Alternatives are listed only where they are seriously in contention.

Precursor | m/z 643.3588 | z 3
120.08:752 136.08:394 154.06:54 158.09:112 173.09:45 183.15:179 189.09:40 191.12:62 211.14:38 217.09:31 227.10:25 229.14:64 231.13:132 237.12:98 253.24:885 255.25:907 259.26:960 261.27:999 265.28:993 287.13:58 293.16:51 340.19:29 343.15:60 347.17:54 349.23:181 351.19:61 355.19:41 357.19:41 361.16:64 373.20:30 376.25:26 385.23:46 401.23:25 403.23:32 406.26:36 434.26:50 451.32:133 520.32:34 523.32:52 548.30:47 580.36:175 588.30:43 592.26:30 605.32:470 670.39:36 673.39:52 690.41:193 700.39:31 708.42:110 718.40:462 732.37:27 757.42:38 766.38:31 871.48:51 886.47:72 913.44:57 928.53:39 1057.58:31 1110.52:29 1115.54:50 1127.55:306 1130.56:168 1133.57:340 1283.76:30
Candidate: [+304.2071]-ENGLPLEYQEK[+304.2071], 99%
Mods: a TMTpro tag on the N-terminus and a TMTpro tag on K11
Molecular formula: C74[13C]14H140N16[15N]4O27
Monoisotopic mass: 1927.0548 Da
Precursor error: -0.1 ppm
Share of listed intensity explained: 21%
Bond coverage: 9 of 10
Protein match: Gamma-glutamylcyclotransferase (Ggct, G3HJM5)
Location: 149-159
Precursor neutral mass: 1927.055 Da
Fragment ions: 605.32 -> b3, 718.40 -> b4, 136.08 -> Imm-Y, 690.41 -> y3-18, 580.36 -> y2, 451.32 -> y1, 708.42 -> y3, 871.48 -> y4, 434.26 -> b1, 548.30 -> b2, 928.53 -> b6, 406.26 -> a1, 1057.58 -> b7, 700.39 -> b4-18, 340.19 -> internal PLE

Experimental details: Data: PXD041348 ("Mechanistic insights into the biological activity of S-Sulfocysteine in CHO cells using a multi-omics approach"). The sample was sourced from Cricetulus griseus. Enzymatic digestion was performed using trypsin. The experiment used timsTOF Pro as its mass spectrometer.